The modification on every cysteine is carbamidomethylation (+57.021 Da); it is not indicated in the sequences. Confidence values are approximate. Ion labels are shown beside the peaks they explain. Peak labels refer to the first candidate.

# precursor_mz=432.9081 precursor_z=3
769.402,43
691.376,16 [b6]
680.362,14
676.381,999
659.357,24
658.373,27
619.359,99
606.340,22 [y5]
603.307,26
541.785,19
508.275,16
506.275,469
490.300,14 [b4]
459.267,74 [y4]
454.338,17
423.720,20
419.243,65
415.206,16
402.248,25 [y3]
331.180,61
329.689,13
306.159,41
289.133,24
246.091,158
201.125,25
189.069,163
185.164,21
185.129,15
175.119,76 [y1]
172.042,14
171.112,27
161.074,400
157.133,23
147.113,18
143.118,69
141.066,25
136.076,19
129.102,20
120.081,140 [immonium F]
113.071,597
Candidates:
* KLTFSNFGNLR (0.90)
Elemental formula: C59H93N17O16 | Calculated mass: 1295.6986 Da | Error: +3.0 ppm | Explained intensity: 9% | Bonds covered: 5 of 10 | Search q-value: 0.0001 | Source protein: Liprin-beta-1 (Ppfibp1, Q8C8U0) | Measured neutral mass: 1295.702 Da | Residues whose order the peaks leave open: K1-F4, S5-N6, N9-L10
Probably co-isolated: GMGLSLMR/2 at m/z 432.73, with 189.069 b2, 246.091 b3, 306.159 y2, 419.243 y3, 506.275 y4, 619.359 y5, 676.381 y6

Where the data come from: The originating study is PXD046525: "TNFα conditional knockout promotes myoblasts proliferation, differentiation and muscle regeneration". In terms of species, the sample is from Mus musculus. Experimental condition: material: primary myoblasts; genotype: floxed control (Tnf flox); time: 2 days differentiation; extract: cytoplasmic protein fraction. Proteolytic enzyme: trypsin. Run on Orbitrap Exploris 480, fragmented with HCD.